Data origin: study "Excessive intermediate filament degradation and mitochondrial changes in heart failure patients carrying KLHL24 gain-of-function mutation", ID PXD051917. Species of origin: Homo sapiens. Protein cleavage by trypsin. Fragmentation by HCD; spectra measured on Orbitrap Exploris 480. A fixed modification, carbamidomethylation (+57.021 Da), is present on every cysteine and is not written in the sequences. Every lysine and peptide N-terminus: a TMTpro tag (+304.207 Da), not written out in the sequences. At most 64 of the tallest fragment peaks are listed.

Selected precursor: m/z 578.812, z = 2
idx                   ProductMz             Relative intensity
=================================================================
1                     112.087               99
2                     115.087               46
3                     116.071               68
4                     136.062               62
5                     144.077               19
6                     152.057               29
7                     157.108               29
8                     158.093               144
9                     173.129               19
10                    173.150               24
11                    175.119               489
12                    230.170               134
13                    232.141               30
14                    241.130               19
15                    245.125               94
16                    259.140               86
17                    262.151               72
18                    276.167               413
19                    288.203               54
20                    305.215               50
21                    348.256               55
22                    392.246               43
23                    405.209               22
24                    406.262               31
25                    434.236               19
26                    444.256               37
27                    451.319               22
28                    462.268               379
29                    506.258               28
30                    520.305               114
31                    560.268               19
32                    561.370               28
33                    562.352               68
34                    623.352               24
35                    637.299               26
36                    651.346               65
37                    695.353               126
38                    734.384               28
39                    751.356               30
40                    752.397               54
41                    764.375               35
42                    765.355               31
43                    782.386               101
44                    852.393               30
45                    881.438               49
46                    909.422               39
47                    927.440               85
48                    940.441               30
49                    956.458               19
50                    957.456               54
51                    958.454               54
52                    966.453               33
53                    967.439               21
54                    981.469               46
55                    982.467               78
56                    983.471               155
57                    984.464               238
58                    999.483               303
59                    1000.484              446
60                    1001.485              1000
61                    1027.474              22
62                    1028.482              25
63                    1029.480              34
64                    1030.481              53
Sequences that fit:
- TSSDSISR (prob. 0.99)
Modifications: only the fixed ones
Formula: C40[13C]7H82N12[15N]2O19
Theoretical neutral mass: 1155.6056 Da
Explained intensity: 28%
Backbone bonds with an ion: 5 of 7
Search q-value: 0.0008
Organism: Homo sapiens
Precursor neutral mass: 1155.609 Da
Peak labels:
m/z 112.087: Imm-R-NH3
m/z 157.108: y1-H2O
m/z 158.093: y1-NH3
m/z 175.119: y1
m/z 245.125: y2-NH3
m/z 262.151: y2
m/z 305.215: tag ion
m/z 406.262: b1
m/z 444.256: y4-H2O
m/z 462.268: y4
m/z 560.268: y5-NH3
m/z 695.353: b4
m/z 751.356: y7
m/z 764.375: b5-H2O
m/z 782.386: b5
Looks chimeric with: SQMTETR, 2+, precursor 578.80. Ions: y2 276.167, y3 405.209, y4 506.258, b2 520.305, y5 637.299, b3 651.346, b4 752.397, y6 765.355, b5 881.438